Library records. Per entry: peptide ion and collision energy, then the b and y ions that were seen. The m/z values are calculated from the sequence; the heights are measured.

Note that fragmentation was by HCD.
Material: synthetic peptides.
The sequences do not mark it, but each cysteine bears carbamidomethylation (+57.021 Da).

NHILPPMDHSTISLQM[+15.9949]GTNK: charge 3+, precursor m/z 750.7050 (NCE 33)
```
(147.113,12) y(1)
(181.605,7) y(3)^2
(252.109,100) b(2)
(261.156,9) y(2)
(365.193,66) b(3)
(419.225,6) y(4)
(478.277,20) b(4)
(566.260,6) y(5)
(886.919,48) y(16)^2
(894.435,8) y(8)
(1108.567,8) y(10)
(1195.599,10) y(11)
```

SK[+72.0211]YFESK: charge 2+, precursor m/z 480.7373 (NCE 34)
```
(147.113,20) y(1)
(234.145,81) y(2)
(288.155,52) b(2)
(363.187,30) y(3)
(437.221,5) y(6)^2
(451.219,17) b(3)
(510.256,43) y(4)
(598.287,2) b(4)
(673.319,100) y(5)
(873.435,9) y(6)
```

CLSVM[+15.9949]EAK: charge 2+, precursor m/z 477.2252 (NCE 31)
```
(147.113,69) y(1)
(218.150,38) y(2)
(297.152,8) y(5)^2
(340.668,5) y(6)^2
(347.193,16) y(3)
(397.210,3) y(7)^2
(460.222,3) b(4)
(494.228,29) y(4)
(593.296,21) y(5)
(680.328,100) y(6)
(793.412,14) y(7)
```

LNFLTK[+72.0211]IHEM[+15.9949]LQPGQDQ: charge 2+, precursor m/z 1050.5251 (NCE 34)
```
(147.076,6) y(1)
(228.134,23) b(2)
(262.103,11) y(2)
(375.203,15) b(3)
(447.183,5) y(4)
(544.236,100) y(5)
(1039.594,11) b(8)
(1168.636,12) b(9)
(1315.672,13) b(10)
(1428.755,10) b(11)
(1556.814,21) b(12)
```

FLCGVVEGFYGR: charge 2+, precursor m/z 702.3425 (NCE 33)
```
(175.119,18) y(1)
(232.140,8) y(2)
(261.160,21) b(2)
(395.204,10) y(3)
(421.190,9) b(3)
(478.212,4) b(4)
(542.272,5) y(4)
(577.280,3) b(5)
(599.294,55) y(5)
(728.336,54) y(6)
(827.405,100) y(7)
(926.473,22) y(8)
(983.495,74) y(9)
(1143.525,76) y(10)
(1256.609,2) y(11)
```

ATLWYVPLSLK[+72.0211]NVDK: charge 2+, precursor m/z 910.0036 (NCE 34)
```
(147.113,3) y(1)
(173.092,3) b(2)
(262.140,3) y(2)
(286.176,5) b(3)
(361.208,1) y(3)
(472.255,11) b(4)
(475.251,9) y(4)
(543.314,2) y(9)^2
(635.319,5) b(5)
(675.367,13) y(5)
(734.387,3) b(6)
(788.451,6) y(6)
(875.483,13) y(7)
(988.567,4) y(8)
(1085.620,100) y(9)
(1184.688,22) y(10)
(1347.752,15) y(11)
(1533.831,2) y(12)
```

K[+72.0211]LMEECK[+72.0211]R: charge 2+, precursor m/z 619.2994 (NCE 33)
```
(175.119,100) y(1)
(314.207,31) b(2)
(375.235,5) y(2)
(445.248,19) b(3)
(574.291,4) b(4)
(863.364,5) b(6)
(924.391,9) y(6)
```

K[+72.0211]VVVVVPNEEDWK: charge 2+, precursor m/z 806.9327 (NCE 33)
```
(147.113,2) y(1)
(300.192,55) b(2)
(333.192,9) y(2)
(399.260,57) b(3)
(448.219,6) y(3)
(459.204,1) y(7)^2
(498.329,22) b(4)
(508.738,1) y(8)^2
(577.262,6) y(4)
(597.397,9) b(5)
(696.465,1) b(6)
(706.304,5) y(5)
(820.347,4) y(6)
(917.400,100) y(7)
(1016.468,36) y(8)
(1115.537,27) y(9)
(1214.605,24) y(10)
(1313.674,28) y(11)
(1412.742,2) y(12)
```

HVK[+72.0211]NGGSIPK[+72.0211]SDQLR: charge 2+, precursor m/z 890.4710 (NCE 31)
```
(175.119,18) y(1)
(237.135,100) b(2)
(288.203,6) y(2)
(416.262,26) y(3)
(433.230,1) b(8)^2
(437.251,18) b(3)
(458.248,1) y(7)^2
(531.289,1) y(4)
(551.294,11) b(4)
(608.315,8) b(5)
(618.321,10) y(5)
(665.337,7) b(6)
(752.369,4) b(7)
(803.415,2) b(14)^2
(818.437,1) y(6)
(821.942,5) y(14)^2
(865.453,26) b(8)
(915.489,76) y(7)
(1028.573,3) y(8)
(1115.605,3) y(9)
(1162.621,2) b(10)
(1172.627,10) y(10)
(1229.648,17) y(11)
(1343.691,29) y(12)
(1364.680,1) b(12)
(1492.739,2) b(13)
(1543.807,47) y(13)
(1605.823,1) b(14)
(1642.876,6) y(14)
```

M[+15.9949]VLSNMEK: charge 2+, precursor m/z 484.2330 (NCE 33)
```
(147.113,100) y(1)
(247.111,23) b(2)
(276.155,56) y(2)
(360.195,18) b(3)
(407.196,15) y(3)
(410.715,2) y(7)^2
(447.227,17) b(4)
(521.239,14) y(4)
(608.271,53) y(5)
(721.355,88) y(6)
(820.423,13) y(7)
```

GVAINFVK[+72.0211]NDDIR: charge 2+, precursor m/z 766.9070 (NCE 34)
```
(157.097,16) b(2)
(175.119,35) y(1)
(228.134,100) b(3)
(288.203,23) y(2)
(341.218,6) b(4)
(403.230,6) y(3)
(455.261,7) b(5)
(632.300,9) y(5)
(832.416,27) y(6)
(901.514,2) b(8)
(931.484,25) y(7)
(1078.553,19) y(8)
(1192.596,39) y(9)
(1305.680,28) y(10)
(1376.717,5) y(11)
```

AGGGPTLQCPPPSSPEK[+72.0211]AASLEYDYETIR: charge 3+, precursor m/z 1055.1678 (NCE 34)
```
(175.119,100) y(1)
(288.203,27) y(2)
(389.251,17) y(3)
(554.293,12) b(7)
(681.357,62) y(5)
(682.352,36) b(8)
(796.384,38) y(6)
(959.447,64) y(7)
(1088.490,81) y(8)
(1161.560,21) y(20)^2
(1201.573,57) y(9)
(1288.606,75) y(10)
(1359.643,60) y(11)
(1430.680,41) y(12)
(1461.197,11) y(25)^2
```